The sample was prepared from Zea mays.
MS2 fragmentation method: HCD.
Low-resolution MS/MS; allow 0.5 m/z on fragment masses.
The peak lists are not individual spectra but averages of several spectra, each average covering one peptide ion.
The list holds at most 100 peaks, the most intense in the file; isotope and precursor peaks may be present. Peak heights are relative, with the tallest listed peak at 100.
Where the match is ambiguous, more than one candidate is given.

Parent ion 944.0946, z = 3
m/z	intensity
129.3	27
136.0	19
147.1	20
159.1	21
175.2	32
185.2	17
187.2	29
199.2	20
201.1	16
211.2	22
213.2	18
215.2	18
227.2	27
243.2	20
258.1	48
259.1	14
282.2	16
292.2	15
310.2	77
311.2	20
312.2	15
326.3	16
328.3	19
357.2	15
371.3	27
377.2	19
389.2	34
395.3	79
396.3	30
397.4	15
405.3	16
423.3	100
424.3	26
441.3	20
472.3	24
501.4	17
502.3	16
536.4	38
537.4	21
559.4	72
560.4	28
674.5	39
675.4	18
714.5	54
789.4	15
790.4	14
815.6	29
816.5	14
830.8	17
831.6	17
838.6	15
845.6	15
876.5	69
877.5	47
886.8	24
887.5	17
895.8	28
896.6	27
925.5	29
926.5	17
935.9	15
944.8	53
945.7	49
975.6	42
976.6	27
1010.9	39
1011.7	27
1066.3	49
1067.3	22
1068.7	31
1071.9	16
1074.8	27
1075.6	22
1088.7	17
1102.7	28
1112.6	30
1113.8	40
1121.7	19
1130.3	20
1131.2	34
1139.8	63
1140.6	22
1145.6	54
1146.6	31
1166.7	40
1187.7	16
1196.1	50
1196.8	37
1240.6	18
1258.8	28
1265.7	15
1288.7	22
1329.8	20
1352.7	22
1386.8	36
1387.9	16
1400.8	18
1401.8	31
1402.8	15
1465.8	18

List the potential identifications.
EPTLLEQMVEEMC(+57.02)QHVSDDSPTVR
Match probability: 99%

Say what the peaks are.
175.2 y1 | 199.2 a2 | 227.2 b2 | 310.2 b3-H2O | 328.3 b3 | 395.3 y7(2+) | 423.3 b4-H2O | 424.3 b4-H2O 13C | 441.3 b4 | 472.3 y4 | 536.4 b5-H2O | 559.4 y5 | 560.4 y5 13C | 674.5 y6 | 675.4 y6 13C | 789.4 y7 | 876.5 y8 | 877.5 y8 13C | 925.5 b8-NH3 | 926.5 b8-NH3 13C | 975.6 y9 | 976.6 y9 13C | 1010.9 y17(2+) | 1074.8 y18(2+) | 1112.6 y10 | 1240.6 y11 | 1400.8 y12

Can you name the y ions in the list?
y1, y4, y5, y6, y7, y8, y9, y10, y11, y12, y17 and y18.